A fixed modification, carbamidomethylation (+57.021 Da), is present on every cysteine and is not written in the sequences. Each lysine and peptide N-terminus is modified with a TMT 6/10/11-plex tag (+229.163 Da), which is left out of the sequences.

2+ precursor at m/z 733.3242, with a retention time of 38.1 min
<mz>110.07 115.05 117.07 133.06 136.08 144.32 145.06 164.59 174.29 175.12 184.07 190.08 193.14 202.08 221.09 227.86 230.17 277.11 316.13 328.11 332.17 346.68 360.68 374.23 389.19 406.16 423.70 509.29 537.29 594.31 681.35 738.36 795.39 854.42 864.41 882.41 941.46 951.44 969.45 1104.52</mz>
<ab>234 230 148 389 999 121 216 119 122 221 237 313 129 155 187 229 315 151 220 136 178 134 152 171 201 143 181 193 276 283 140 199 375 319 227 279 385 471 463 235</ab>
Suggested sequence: GSYGSGGSSYGSGGG (very strong, 99%)
Mods: only the fixed ones
Elemental formula: C57[13C]4H89N16[15N]O25
Error: +1.3 ppm
Matched intensity: 74%
Cleavages seen: 11 of 14
Protein: Keratin, type II cytoskeletal 1 (KRT1, P04264)
Peptide ends: one end was not made by the enzyme
Peak annotations: 136.08 -> imm. Y, 951.44 -> b(9)-H2O, 969.45 -> b(9), 133.06 -> y(2), 941.46 -> a(9), 795.39 -> b(7), 854.42 -> a(8), 230.17 -> whole tag, 190.08 -> y(3), 594.31 -> b(4), 882.41 -> b(8), 537.29 -> b(3), 184.07 -> int(GSG-H2O), 115.05 -> y(2)-H2O, 864.41 -> b(8)-H2O, 316.13 -> y(5)-H2O, 145.06 -> int(GS), 738.36 -> b(6), 509.29 -> a(3), 221.09 -> int(YG), 374.23 -> b(2), 202.08 -> int(GSG), 277.11 -> y(4), 117.07 -> int(GS-CO), 681.35 -> b(5)

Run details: The sample is from Drosophila melanogaster. iPOND (isolation of proteins on nascent DNA) coupled to TMT quantitative proteomics was used to identify replication fork-associated proteins in post-MZT Drosophila embryos and cultured S2 cells. EdU pulse-labelled samples were compared with thymidine chase controls across biological replicates multiplexed in one TMT experiment per system. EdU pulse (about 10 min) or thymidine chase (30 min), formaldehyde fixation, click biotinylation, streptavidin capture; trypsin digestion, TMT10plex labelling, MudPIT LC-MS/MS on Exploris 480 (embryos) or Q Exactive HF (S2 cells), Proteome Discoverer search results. Experimental condition: extract: iPOND streptavidin pull-down of EdU-labelled nascent chromatin; multiplexed conditions: EdU pulse and thymidine chase replicates. Digestion: trypsin. Acquired with HCD fragmentation.